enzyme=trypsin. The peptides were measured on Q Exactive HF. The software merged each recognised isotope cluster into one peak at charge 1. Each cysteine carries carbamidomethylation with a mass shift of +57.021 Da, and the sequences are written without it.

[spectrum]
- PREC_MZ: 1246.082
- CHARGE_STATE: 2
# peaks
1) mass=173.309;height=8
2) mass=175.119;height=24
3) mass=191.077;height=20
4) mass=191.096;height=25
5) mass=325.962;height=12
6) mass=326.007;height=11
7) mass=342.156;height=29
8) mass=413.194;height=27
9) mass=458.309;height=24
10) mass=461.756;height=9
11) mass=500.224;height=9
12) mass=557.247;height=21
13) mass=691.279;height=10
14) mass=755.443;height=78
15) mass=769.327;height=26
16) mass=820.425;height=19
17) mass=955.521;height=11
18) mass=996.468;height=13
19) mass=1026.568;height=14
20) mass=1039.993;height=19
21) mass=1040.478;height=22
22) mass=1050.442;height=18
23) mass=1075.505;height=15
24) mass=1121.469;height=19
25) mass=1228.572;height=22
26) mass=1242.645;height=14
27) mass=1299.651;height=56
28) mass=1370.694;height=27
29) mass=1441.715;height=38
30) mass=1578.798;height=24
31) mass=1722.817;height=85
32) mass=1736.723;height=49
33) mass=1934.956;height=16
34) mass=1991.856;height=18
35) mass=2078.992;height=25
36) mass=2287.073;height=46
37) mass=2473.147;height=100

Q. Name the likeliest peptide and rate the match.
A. FGHASGPDGSHAAGSEAAEPAEAVLR - 0.99

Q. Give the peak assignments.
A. [(175.119, "y1"), (342.156, "b3"), (413.194, "b4"), (458.309, "y4"), (500.224, "b5"), (557.247, "b6"), (755.443, "y7"), (769.327, "b8"), (955.521, "y9"), (996.468, "y21++"), (1026.568, "y10"), (1039.993, "y22++"), (1050.442, "b11"), (1075.505, "y23++"), (1121.469, "b12"), (1242.645, "y12"), (1299.651, "y13"), (1370.694, "y14"), (1441.715, "y15"), (1578.798, "y16"), (1722.817, "y18"), (1736.723, "b19"), (1934.956, "y20"), (2078.992, "y22"), (2287.073, "y24")]

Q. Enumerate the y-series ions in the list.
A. y1, y4, y7, y9, y10, y12, y13, y14, y15, y16, y18, y20, y21, y22, y23 and y24.

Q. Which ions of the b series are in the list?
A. b3, b4, b5, b6, b8, b11, b12 and b19.

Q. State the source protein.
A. Transcriptional regulatory protein CseB (cseB, A0ABY3Z180), residues 121 to 146.